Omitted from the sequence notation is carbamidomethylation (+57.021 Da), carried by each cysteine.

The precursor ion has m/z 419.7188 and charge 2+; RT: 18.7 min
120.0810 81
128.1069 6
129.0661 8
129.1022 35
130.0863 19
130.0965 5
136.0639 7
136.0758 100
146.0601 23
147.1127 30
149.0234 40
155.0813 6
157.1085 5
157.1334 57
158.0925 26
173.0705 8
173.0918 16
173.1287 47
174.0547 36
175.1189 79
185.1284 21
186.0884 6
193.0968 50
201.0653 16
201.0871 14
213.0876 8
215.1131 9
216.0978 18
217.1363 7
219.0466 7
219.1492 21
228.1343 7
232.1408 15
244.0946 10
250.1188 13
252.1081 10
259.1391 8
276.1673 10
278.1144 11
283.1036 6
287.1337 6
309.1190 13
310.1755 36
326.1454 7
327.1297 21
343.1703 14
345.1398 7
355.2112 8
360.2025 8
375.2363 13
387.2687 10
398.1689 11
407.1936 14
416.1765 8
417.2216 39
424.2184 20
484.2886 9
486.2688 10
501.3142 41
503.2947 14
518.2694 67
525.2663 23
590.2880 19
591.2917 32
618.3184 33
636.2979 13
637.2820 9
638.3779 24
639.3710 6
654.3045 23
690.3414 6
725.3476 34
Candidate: LAETNYK
How sure: 0.99
Molecular formula: C37H59N9O13; Mass error: -0.2 ppm; Explained intensity: 31%; Bonds covered: 6 of 6; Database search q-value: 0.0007; Neutral mass: 837.423 Da
Fragment ions:
129.1022	y1-18
130.0863	y1-17
136.0758	imm(Y)
147.1127	y1
157.1334	a2
185.1284	b2
310.1755	y2
327.1297	internal-ETN-18
345.1398	internal-ETN
407.1936	y3-17
416.1765	internal-AETN
424.2184	y3
525.2663	y4
636.2979	y5-18
637.2820	y5-17
654.3045	y5
725.3476	y6

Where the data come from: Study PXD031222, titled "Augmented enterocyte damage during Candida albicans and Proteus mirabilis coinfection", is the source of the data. The study's record names Candida albicans and Proteus mirabilis HI4320. The sample: strain: HI4320; medium: KBM cell culture medium; treatment: none (unconditioned medium); time: 5 h. Peptides were produced with trypsin as the protease. Acquisition instrument: Q Exactive HF.